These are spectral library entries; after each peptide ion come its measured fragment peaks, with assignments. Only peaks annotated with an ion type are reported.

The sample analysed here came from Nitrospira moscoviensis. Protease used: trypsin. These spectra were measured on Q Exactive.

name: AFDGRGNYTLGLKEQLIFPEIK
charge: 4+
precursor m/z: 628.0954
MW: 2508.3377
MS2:
peak 187.144 / 104 internal TL-CO | peak 191.118 / 962 a2 | peak 197.129 / 47 internal TL-H2O | peak 199.108 / 104 internal PE-CO | peak 215.140 / 82 internal TL | peak 217.134 / 48 internal FP-CO
peak 219.114 / 167 b2 | peak 227.103 / 424 internal PE | peak 240.098 / 57 internal EQ-H2O | peak 240.135 / 116 internal KE-H2O | peak 242.150 / 51 internal QL | peak 242.187 / 166 y2-H2O
peak 245.130 / 65 internal FP | peak 258.109 / 81 internal EQ | peak 258.146 / 62 internal KE | peak 260.197 / 609 y2 | peak 263.103 / 65 internal FD | peak 272.161 / 50 internal TLG
peak 299.207 / 49 internal GLK | peak 340.187 / 205 internal PEI | peak 353.183 / 59 internal EQL-H2O | peak 371.192 / 77 internal EQL | peak 371.231 / 93 y3-H2O | peak 374.172 / 204 internal FPE
peak 389.240 / 61 y3 | peak 428.254 / 77 internal GLKE | peak 486.293 / 999 y4 | peak 499.289 / 78 internal LKEQ | peak 615.352 / 77 y5-H2O | peak 622.868 / 113 y10²⁺
peak 633.363 / 483 y5 | peak 718.326 / 208 b7 | peak 746.448 / 212 y6 | peak 764.468 / 101 y13²⁺ | peak 853.393 / 129 a8 | peak 881.384 / 147 b8
peak 964.427 / 114 b9-H2O | peak 970.566 / 72 y8-NH3 | peak 982.439 / 115 b9 | peak 987.588 / 98 y8 | peak 1116.633 / 220 y9 | peak 1244.738 / 62 y10
peak 1265.625 / 84 b12
END
Assignment confidence: 0.99

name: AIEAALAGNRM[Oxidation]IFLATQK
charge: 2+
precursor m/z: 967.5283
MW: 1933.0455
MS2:
peak 147.113 / 694 y1 | peak 157.134 / 903 a2 | peak 185.129 / 999 b2 | peak 230.114 / 288 internal TQ | peak 256.166 / 189 internal AAL | peak 257.160 / 349 y2-H2O
peak 258.145 / 694 y2-NH3 | peak 275.172 / 377 y2 | peak 314.171 / 619 b3 | peak 327.206 / 149 internal AALA | peak 376.220 / 846 y3 | peak 385.208 / 615 b4
peak 429.248 / 223 y4-H2O | peak 447.258 / 590 y4 | peak 456.246 / 677 b5 | peak 560.347 / 196 y5 | peak 569.331 / 219 b6 | peak 707.404 / 249 y6
peak 935.529 / 462 prec-CH4SO²⁺ | peak 1230.699 / 243 y11-CH4SO | peak 1310.730 / 178 b13-CH4SO | peak 1414.824 / 223 y13-CH4SO | peak 1485.848 / 217 y14-CH4SO
END
Assignment confidence: 0.99

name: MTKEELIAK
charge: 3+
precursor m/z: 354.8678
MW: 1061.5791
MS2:
peak 74.061 / 129 y1²⁺ | peak 84.045 / 169 imm(E-H2O) | peak 84.082 / 884 imm(K-NH3) | peak 86.097 / 628 imm(L/I) | peak 101.108 / 31 imm(K) | peak 102.056 / 99 imm(E)
peak 104.053 / 467 imm(M) | peak 129.103 / 999 y1-H2O | peak 130.087 / 216 y1-NH3 | peak 147.113 / 318 y1 | peak 200.141 / 39 y2-H2O | peak 205.101 / 24 a2
peak 218.150 / 279 y2 | peak 331.234 / 109 y3 | peak 372.177 / 72 internal EEL | peak 415.755 / 26 y7²⁺ | peak 444.319 / 47 y4 | peak 573.363 / 34 y5
peak 684.392 / 35 y6-H2O | peak 702.404 / 103 y6
END
Assignment confidence: 0.99